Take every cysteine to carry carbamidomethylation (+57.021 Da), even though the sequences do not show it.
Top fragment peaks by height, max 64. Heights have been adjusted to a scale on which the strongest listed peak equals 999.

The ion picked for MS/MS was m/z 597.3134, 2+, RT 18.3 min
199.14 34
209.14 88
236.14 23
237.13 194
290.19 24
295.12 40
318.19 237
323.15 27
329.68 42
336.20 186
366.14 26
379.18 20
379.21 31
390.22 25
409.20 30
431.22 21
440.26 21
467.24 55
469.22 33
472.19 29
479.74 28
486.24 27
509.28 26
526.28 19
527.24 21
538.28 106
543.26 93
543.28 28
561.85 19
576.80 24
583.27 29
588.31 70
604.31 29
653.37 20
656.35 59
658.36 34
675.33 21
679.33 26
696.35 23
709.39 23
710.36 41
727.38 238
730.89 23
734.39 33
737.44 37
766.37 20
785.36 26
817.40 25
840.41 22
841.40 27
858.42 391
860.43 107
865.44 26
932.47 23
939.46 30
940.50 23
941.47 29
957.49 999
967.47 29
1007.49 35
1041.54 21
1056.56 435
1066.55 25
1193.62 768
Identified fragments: 486.24 -> y4; 543.26 -> y5; 656.35 -> y6; 727.38 -> y7; 858.42 -> y8; 957.49 -> y9; 1056.56 -> y10; 237.13 -> b2; 336.20 -> b3; 467.24 -> b4; 538.28 -> b5; 932.47 -> b9; 469.22 -> y4-NH3; 710.36 -> y7-NH3; 840.41 -> y8-H2O; 841.40 -> y8-NH3; 318.19 -> b3-H2O; 209.14 -> a2; 588.31 -> precursor-H2O++; 1193.62 -> precursor; 199.14 -> int. VV; 379.21 -> int. ALGH
Sequence: HVVMALGHSSR
Assignment confidence: secure, 99%
Mods: none
Elemental formula: C50H84N18O14S
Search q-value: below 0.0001
Protein: FAD-dependent dehydrogenase (CCNA_01490, A0A0H3C7H0)
Species: Caulobacter vibrioides

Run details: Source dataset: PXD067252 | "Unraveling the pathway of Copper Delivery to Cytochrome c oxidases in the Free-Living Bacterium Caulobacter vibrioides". The sample is from Caulobacter vibrioides NA1000. Conditions of this sample: strain: NA1000; material: whole cells. The digest was prepared with trypsin. For these measurements the instrument was timsTOF Pro.